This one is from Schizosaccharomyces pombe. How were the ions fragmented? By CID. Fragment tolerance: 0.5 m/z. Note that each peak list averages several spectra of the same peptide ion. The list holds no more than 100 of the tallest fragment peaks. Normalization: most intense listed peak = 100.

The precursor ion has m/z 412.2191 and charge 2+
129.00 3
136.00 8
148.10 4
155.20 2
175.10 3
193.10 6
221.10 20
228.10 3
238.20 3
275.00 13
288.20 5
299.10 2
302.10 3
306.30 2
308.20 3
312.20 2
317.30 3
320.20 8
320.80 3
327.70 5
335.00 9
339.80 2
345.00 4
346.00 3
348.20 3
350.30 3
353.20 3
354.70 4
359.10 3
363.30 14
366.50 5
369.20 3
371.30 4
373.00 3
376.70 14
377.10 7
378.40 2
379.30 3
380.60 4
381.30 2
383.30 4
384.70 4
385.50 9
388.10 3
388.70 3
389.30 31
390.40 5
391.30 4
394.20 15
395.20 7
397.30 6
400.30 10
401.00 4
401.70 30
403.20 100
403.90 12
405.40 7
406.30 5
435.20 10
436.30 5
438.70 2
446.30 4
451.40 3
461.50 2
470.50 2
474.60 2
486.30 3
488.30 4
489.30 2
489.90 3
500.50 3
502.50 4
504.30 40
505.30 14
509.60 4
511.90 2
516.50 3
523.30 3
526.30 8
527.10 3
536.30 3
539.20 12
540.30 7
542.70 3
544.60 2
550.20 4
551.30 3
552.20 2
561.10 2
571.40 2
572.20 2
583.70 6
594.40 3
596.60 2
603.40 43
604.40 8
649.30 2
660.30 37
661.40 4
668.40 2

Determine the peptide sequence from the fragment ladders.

From precursor m/z 412.2191 and charge 2+, the neutral mass comes to 822.424 Da.

The y ladder begins at 19.018 (water plus a proton) and is read from the C-terminus:
y1 175.10: +156.08 = R
y2 288.20: +113.10 = L/I
y3 389.30: +101.10 = T
y4 504.30: +115.00 = D
y5 603.40: +99.10 = V
y6 660.30: +56.90 = G
Delta mass, final y ion to intact peptide (MH+): 163.13 = Y

We read the b series from the N-terminus, starting from a proton (1.007):
b2 221.10: +220.09 = a gap consistent with G + Y
b3 320.20: +99.10 = V
b4 435.20: +115.00 = D
b5 536.30: +101.10 = T
b6 649.30: +113.00 = L/I
Subtract the last b ion from the whole peptide (MH+, less water): 156.12 = R

Peptide: YGVDTIR | calculated mass: 822.424 Da. The steps do not tell L from I, so the letters chosen there are not shown by the ladders.

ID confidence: almost certain, 99%
What each peak is: 175.10 is y1; 193.10 is a2; 221.10 is b2; 288.20 is y2; 320.20 is b3; 371.30 is y3-H2O; 389.30 is y3; 390.40 is y3 13C; 403.20 is precursor-H2O^2; 435.20 is b4; 486.30 is y4-H2O; 504.30 is y4; 505.30 is y4 13C; 536.30 is b5; 603.40 is y5; 604.40 is y5 13C; 649.30 is b6; 660.30 is y6; 661.40 is y6 13C